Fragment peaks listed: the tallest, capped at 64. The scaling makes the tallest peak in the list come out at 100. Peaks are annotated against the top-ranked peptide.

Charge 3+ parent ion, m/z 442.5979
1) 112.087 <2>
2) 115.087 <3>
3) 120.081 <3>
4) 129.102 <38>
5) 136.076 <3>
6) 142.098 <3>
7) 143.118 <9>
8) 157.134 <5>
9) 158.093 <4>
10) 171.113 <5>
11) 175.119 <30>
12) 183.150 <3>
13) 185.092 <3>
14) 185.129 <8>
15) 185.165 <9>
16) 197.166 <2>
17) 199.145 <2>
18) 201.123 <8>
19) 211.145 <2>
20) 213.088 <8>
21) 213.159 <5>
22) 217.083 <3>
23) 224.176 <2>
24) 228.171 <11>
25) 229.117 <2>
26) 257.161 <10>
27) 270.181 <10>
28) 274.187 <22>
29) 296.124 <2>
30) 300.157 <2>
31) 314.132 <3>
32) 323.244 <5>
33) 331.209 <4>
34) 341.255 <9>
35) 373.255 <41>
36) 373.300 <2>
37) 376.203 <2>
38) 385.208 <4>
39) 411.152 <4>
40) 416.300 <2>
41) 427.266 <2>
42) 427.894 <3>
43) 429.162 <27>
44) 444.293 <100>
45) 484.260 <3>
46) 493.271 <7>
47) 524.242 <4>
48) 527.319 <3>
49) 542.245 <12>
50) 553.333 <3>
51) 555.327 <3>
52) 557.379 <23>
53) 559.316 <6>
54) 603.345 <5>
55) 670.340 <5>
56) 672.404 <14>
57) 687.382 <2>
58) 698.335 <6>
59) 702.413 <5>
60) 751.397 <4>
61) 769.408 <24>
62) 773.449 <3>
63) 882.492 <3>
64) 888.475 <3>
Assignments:
y1: 175.119
y2: 274.187
y3: 373.255
y4: 444.293
y5: 557.379
y6: 672.404
y7: 773.449
y8: 888.475
y9++: 493.271
b2: 228.171
b3: 341.255
b5: 553.333
b7: 769.408
b7++: 385.208
b8: 882.492
y1-NH3: 158.093
y2-NH3: 257.161
y4-NH3: 427.266
y9-H2O++: 484.260
b2-NH3: 211.145
b3-H2O: 323.244
b7-H2O: 751.397
b7-H2O++: 376.203
internal AV-CO: 143.118
internal IA-CO: 157.134
internal AV: 171.113
internal PD-CO: 185.092
internal IA: 185.129
internal VV: 199.145
internal DI-CO: 201.123
internal PD: 213.088
internal DT: 217.083
internal DI: 229.117
internal AVV: 270.181
internal PDT-H2O: 296.124
internal DIA: 300.157
internal PDT: 314.132
internal PDTD: 429.162
internal PDTDI: 542.245
imm R-NH3: 112.087
Call: VKLPDTDIAVVR
Match confidence: 95%
Next best: none found
Modified residues: none | Error: +0.3 ppm | Explained intensity: 78% | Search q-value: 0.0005 | Source protein: Phosphate-binding protein PstS (pstS, A0AAW9CVT3) | Organism: Burkholderia thailandensis | Order not fixed by the main ion series: V1-K2

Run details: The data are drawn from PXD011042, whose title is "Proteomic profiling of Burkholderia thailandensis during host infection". The study covers Homo sapiens and Burkholderia thailandensis. Experimental condition: extract: total lysate (input); fraction: gel band 9. Proteins were proteolysed with trypsin. Note that the instrument was Q Exactive.